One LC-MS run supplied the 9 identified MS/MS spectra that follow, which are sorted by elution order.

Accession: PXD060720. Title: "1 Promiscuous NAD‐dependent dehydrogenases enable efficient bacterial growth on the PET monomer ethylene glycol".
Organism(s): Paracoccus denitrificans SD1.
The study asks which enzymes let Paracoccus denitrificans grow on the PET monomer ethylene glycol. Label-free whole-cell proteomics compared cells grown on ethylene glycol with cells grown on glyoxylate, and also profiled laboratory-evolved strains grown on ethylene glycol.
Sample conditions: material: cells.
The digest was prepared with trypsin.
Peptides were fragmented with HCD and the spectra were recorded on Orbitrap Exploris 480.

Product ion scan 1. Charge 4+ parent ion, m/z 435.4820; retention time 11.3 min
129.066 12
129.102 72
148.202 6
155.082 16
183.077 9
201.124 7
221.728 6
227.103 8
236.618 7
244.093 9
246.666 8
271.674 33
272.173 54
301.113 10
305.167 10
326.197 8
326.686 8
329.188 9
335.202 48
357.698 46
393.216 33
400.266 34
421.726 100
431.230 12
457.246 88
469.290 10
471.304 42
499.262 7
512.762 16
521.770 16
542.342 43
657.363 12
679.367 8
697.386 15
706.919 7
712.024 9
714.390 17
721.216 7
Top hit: DKKPEVEAGAGDAAKPR (high, 99%)
Calculated monoisotopic mass: 1737.9010 Da | Backbone bonds with an ion: 11 of 16 | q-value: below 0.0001 | Source protein: Poly(R)-hydroxyalkanoic acid synthase, class I (Pden_0958, A1B0M5)
Matched peaks: internal-AG 129.066; b2-NH3 227.103; internal-AGD 244.093; y5++ 271.674; y2 272.173; internal-GAGD 301.113; y10+++ 305.167; y6++ 329.188; y7++ 357.698; y8++ 393.216; y3 400.266; y9++ 421.726; precursor-NH3++++ 431.230; y10++ 457.246; y4 471.304; y15+++ 499.262; y11-H2O++ 512.762; y11++ 521.770; y5 542.342; y6 657.363; b6 697.386; y7 714.390

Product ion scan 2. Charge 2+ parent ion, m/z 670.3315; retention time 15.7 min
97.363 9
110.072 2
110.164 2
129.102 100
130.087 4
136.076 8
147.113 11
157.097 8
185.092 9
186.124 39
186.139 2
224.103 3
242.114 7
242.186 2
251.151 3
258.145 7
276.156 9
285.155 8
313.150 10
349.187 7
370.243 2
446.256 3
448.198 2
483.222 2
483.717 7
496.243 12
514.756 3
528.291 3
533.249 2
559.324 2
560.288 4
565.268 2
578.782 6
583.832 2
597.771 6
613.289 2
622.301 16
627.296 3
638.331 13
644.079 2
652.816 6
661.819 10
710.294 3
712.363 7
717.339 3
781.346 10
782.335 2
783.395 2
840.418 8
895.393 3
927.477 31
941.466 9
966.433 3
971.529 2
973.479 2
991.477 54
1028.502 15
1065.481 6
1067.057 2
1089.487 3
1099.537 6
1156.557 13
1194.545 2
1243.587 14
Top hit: YGKPLADETM(+15.99)AK (fairly high, 90%)
Calculated monoisotopic mass: 1338.6490 Da | Backbone bonds with an ion: 4 of 11 | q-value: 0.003 | Source protein: 3-isopropylmalate dehydrogenase (leuB, A1AZ60)
Matched peaks: y1-H2O 129.102; y1-NH3 130.087; immonium Y 136.076; y1 147.113; b3 349.187; y9++ 496.243; y10-CH4SO++ 528.291; b5 559.324; y10++ 560.288; internal-PLADET 627.296; precursor-CH4SO++ 638.331; precursor-NH3++ 661.819; y7-CH4SO 717.339; y7 781.346; y9-CH4SO 927.477; y9 991.477

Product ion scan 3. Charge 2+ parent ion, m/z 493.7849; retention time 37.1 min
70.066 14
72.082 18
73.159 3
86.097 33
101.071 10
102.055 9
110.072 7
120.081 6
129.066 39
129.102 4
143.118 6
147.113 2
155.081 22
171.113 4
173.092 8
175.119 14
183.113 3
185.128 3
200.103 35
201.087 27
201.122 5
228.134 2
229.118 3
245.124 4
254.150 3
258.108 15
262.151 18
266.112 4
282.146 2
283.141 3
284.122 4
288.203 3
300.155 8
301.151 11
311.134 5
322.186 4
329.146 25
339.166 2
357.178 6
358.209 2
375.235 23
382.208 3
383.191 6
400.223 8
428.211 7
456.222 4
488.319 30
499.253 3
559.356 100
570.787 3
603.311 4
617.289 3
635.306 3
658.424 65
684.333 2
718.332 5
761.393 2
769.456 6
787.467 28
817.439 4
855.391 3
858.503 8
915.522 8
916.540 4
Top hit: AGAEVALISR (high, 99%)
Calculated monoisotopic mass: 985.5556 Da | Backbone bonds with an ion: 9 of 9 | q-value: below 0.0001 | Source protein: Alpha-2-macroglobulin domain protein (Pden_2364, A1B4L0)
Matched peaks: immonium V 72.082; immonium L/I 86.097; a2 101.071; immonium E 102.055; b2 129.066; internal-VA-CO 143.118; internal-VA 171.113; internal-AE-CO 173.092; y1 175.119; internal-IS-H2O 183.113; internal-AL 185.128; b3 200.103; internal-AE 201.087; internal-IS 201.122; internal-EV 229.118; y2-NH3 245.124; internal-GAE 258.108; y2 262.151; internal-AEV-H2O 282.146; internal-AEV 300.155; a4 301.151; b4-H2O 311.134; b4 329.146; internal-GAEV 357.178; y3-NH3 358.209; y3 375.235; b5 428.211; y4 488.319; b6 499.253; y5 559.356; y6 658.424; y7-H2O 769.456; y7 787.467; y8 858.503; y9 915.522

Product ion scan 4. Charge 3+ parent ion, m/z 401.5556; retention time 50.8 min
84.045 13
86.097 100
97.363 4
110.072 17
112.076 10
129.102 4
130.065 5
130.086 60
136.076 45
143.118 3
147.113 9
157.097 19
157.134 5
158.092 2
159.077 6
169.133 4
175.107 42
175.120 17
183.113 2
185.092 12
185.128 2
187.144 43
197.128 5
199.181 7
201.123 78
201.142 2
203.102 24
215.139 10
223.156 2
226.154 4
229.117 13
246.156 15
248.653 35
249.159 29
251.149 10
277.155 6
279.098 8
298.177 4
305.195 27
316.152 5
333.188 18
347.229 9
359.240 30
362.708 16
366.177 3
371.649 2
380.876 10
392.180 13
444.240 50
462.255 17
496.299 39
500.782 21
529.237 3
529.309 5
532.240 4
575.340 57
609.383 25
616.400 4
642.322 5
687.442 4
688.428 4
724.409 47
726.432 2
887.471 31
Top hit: TTLYDLHLAR (high, 99%)
Calculated monoisotopic mass: 1201.6455 Da | Backbone bonds with an ion: 8 of 9 | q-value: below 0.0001 | Source protein: aminomethyltransferase (Pden_2348, A1B4J4)
Matched peaks: immonium L/I 86.097; immonium H 110.072; immonium Y 136.076; internal-LA-CO 157.134; y1-NH3 158.092; a2 175.107; y1 175.120; b2-H2O 185.092; internal-LA 185.128; internal-TL-CO 187.144; internal-TL-H2O 197.128; b2 203.102; internal-TL 215.139; internal-LH-CO 223.156; y2 246.156; y4++ 248.653; internal-LY-CO 249.159; internal-LH 251.149; internal-LY 277.155; internal-YD 279.098; b3-H2O 298.177; y5++ 305.195; y3 359.240; y6++ 362.708; internal-DLH 366.177; internal-LYD 392.180; y7++ 444.240; y4 496.299; y8++ 500.782; internal-YDLH 529.237; y5 609.383; y6 724.409; y7 887.471
Likely co-fragmented peptide: DLIDSLK, 2+, precursor 402.23. Ions: y1 147.113; b2 229.117; y3 347.229; y4 462.255; y5 575.340; y6 688.428

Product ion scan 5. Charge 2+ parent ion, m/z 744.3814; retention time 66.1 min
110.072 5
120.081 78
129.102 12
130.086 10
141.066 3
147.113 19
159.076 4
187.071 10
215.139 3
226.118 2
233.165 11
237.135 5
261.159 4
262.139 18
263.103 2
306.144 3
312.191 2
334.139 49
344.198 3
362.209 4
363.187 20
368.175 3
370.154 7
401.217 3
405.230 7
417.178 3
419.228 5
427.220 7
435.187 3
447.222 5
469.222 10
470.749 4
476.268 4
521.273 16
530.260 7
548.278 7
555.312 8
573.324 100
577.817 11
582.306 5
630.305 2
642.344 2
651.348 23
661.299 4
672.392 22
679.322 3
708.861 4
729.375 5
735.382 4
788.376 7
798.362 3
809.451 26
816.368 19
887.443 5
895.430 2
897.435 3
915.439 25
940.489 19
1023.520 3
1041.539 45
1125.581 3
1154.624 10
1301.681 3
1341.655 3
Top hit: ADFITMHVPLTDK (high, 99%)
Calculated monoisotopic mass: 1486.7490 Da | Backbone bonds with an ion: 12 of 12 | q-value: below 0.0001 | Source protein: D-3-phosphoglycerate dehydrogenase (Pden_0814, A1B082)
Matched peaks: immonium H 110.072; immonium F 120.081; y1-H2O 129.102; y1-NH3 130.086; y1 147.113; a2 159.076; b2 187.071; internal-IT 215.139; internal-FI-CO 233.165; internal-HV 237.135; internal-FI 261.159; y2 262.139; internal-DF 263.103; a3 306.144; internal-PLT 312.191; b3 334.139; internal-FIT-H2O 344.198; internal-FIT 362.209; y3 363.187; internal-MHV 368.175; internal-TMH 370.154; y7++ 405.230; a4 419.228; internal-PLTD 427.220; b4 447.222; internal-TMHV 469.222; y8++ 470.749; y4 476.268; y9++ 521.273; b5-H2O 530.260; y5-H2O 555.312; y5 573.324; y10++ 577.817; y11-H2O++ 642.344; y11++ 651.348; b6-H2O 661.299; y6 672.392; y12++ 708.861; precursor-H2O++ 735.382; a7 788.376; b7-H2O 798.362; y7 809.451; b7 816.368; a8 887.443; b8-H2O 897.435; b8 915.439; y8 940.489; y9-H2O 1023.520; y9 1041.539; b10 1125.581; y10 1154.624; y11 1301.681; b12 1341.655

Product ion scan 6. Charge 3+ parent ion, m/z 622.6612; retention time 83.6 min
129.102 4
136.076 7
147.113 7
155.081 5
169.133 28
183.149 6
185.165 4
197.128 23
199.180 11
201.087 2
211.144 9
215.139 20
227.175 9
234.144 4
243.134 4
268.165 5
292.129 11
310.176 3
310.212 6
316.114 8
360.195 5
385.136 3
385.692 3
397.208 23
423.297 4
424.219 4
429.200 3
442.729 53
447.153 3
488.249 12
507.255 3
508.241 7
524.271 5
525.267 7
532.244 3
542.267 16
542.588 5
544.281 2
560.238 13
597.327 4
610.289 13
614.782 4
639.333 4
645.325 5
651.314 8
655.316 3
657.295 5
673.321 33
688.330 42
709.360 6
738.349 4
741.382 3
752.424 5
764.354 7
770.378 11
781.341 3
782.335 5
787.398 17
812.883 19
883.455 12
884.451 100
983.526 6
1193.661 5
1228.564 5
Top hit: ILAEDMPLVPVYQYSK (high, 99%)
Calculated monoisotopic mass: 1864.9645 Da | Backbone bonds with an ion: 11 of 15 | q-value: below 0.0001
Matched peaks: y1-H2O 129.102; immonium Y 136.076; y1 147.113; internal-VP-CO 169.133; internal-PL-CO 183.149; internal-VP 197.128; a2 199.180; internal-AE 201.087; internal-PL 211.144; b2 227.175; y2 234.144; internal-YQ 292.129; internal-PLV 310.212; internal-AED 316.114; internal-PVY 360.195; y6-NH3++ 385.692; y3 397.208; internal-LAED 429.200; y7++ 442.729; internal-AEDM 447.153; internal-PVYQ 488.249; y4-H2O 507.255; y4-NH3 508.241; b5-H2O 524.271; y4 525.267; y10++ 597.327; a6 645.325; internal-PVYQY 651.314; b6-H2O 655.316; b6 673.321; y5 688.330; internal-PVYQYS 738.349; b7 770.378; y6 787.398; b8 883.455; y7 884.451; y8 983.526; y10 1193.661

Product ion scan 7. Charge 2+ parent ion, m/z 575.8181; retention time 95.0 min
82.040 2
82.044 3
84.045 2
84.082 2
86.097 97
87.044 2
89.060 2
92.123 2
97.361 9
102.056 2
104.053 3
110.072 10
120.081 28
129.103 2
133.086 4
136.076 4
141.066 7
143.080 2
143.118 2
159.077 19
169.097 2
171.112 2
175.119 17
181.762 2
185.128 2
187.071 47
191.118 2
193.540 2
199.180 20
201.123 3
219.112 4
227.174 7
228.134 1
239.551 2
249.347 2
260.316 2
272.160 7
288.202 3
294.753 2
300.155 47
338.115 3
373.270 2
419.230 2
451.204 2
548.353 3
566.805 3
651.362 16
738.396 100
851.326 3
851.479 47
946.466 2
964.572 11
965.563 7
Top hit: GELISCFLLR (fairly high, 90%)
Source protein: Ribonucleoside-diphosphate reductase (Pden_4377, A1BA97)
Matched peaks: immonium E-H2O 84.045; immonium L/I 86.097; immonium E 102.056; immonium F 120.081; a2 159.077; y1 175.119; b2 187.071; internal-LI-CO 199.180; internal-IS 201.123; internal-LI 227.174; a3 272.160; y2 288.202; b3 300.155; internal-SCF 338.115; internal-ISCF 451.204; y4 548.353; y5 651.362; y6 738.396; y7 851.479; y8 964.572

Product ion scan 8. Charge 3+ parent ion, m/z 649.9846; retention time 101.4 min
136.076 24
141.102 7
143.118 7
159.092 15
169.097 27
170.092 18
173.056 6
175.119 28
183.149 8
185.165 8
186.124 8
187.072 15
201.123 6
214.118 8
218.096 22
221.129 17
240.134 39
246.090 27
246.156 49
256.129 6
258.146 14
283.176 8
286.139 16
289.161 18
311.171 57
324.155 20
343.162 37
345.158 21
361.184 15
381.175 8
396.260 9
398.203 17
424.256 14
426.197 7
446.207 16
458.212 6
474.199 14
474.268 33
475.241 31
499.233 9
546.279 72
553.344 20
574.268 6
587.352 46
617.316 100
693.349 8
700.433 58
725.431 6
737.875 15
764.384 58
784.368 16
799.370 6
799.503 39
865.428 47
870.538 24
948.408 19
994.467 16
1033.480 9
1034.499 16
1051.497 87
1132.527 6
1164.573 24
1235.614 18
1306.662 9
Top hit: DGLGMPAAAIGETFAAWNR (high, 99%)
Calculated monoisotopic mass: 1946.9309 Da | Backbone bonds with an ion: 16 of 18 | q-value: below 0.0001 | Source protein: 6-phosphogluconate dehydrogenase, decarboxylating (Pden_2393, A1B4N7)
Matched peaks: internal-PA-CO 141.102; immonium W 159.092; internal-PA 169.097; b2 173.056; y1 175.119; internal-GE 187.072; internal-AAA 214.118; internal-PAA 240.134; a3 258.146; b3 286.139; y2 289.161; internal-PAAA 311.171; b4 343.162; internal-PAAAI 424.256; a5 446.207; y3-NH3 458.212; b5 474.199; y3 475.241; y4 546.279; y5 617.316; y14++ 737.875; y6 764.384; b9 784.368; y7 865.428; y8 994.467; y9-H2O 1033.480; y9 1051.497; y10 1164.573; y11 1235.614; y12 1306.662

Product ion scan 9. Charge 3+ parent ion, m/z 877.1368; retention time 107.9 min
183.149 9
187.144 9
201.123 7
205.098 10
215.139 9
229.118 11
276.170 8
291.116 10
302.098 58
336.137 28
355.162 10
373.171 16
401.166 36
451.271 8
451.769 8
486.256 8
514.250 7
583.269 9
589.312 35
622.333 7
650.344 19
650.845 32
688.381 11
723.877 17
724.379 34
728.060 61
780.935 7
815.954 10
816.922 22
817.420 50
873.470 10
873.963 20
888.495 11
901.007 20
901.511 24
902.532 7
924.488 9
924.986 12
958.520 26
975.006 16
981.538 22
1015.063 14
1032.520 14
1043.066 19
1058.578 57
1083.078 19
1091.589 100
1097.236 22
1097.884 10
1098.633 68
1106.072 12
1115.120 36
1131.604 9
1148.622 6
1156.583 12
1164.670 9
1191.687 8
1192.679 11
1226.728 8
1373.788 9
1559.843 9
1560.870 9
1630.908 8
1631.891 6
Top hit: GDEVISIDGLAGEFKPLSLVPCTIR (fairly high, 90%)
Source protein: Aconitate hydratase (Pden_4301, A1BA21)
Matched peaks: b3 302.098; a4 373.171; b4 401.166; a5 486.256; b5 514.250; b6-H2O 583.269; y5 589.312; y6 688.381; y15++ 815.954; y8 888.495; y17++ 901.007; y17++ iso1 901.511; y18++ 958.520; y19++ 1015.063; y20++ 1058.578; y10 1098.633; y21++ 1115.120; y11 1226.728; y12 1373.788; y15 1630.908